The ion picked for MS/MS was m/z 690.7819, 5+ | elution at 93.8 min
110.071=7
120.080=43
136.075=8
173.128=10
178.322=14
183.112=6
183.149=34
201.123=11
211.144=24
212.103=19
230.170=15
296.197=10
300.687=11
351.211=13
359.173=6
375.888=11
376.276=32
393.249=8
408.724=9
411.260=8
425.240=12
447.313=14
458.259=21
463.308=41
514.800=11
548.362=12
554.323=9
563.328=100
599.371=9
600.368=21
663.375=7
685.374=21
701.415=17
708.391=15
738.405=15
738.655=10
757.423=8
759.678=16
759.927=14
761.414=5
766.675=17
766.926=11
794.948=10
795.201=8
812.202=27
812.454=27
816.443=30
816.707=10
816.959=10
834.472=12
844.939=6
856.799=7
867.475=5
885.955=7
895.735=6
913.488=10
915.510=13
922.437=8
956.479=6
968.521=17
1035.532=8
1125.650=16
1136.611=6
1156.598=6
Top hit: ISLPLPNFSSLNLRETNLDSLPLVDTHSK[TMT6plex] (very strong, 99%)
Mass error: -1.1 ppm
Explained intensity: 62%
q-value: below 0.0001
Protein: Vimentin (VIM, P08670)
Taxon: Homo sapiens
Precursor neutral mass: 3448.873 Da
Order not shown by the fragments: I1-S2, L3-P4, L5-F8, S9-L13, R14-L21
What each peak is: 376.276 is y1, 463.308 is y2, 600.368 is y3, 300.687 is y3++, 701.415 is y4, 351.211 is y4++, 816.443 is y5, 408.724 is y5++, 915.510 is y6, 458.259 is y6++, 514.800 is y7++, 1125.650 is y8, 563.328 is y8++, 375.888 is y8+++, 685.374 is y16+++, 856.799 is y21+++, 201.123 is b2, 411.260 is b4, 554.323 is y8-H2O++, 183.112 is b2-H2O, 296.197 is b3-H2O, 393.249 is b4-H2O, 173.128 is a2, 183.149 is internal LP-CO, 211.144 is internal LP, 212.103 is internal PN, 359.173 is internal PNF, 425.240 is internal PLVD, 110.071 is imm(H), 120.080 is imm(F), 230.170 is intact tag

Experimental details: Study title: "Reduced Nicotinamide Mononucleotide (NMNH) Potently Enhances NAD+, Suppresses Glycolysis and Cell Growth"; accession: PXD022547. The sample material stems from Homo sapiens. Sample conditions: material: cultured cells. Proteolytic enzyme: trypsin. The measurements used Orbitrap Fusion Lumos as the mass spectrometer and HCD for fragmentation.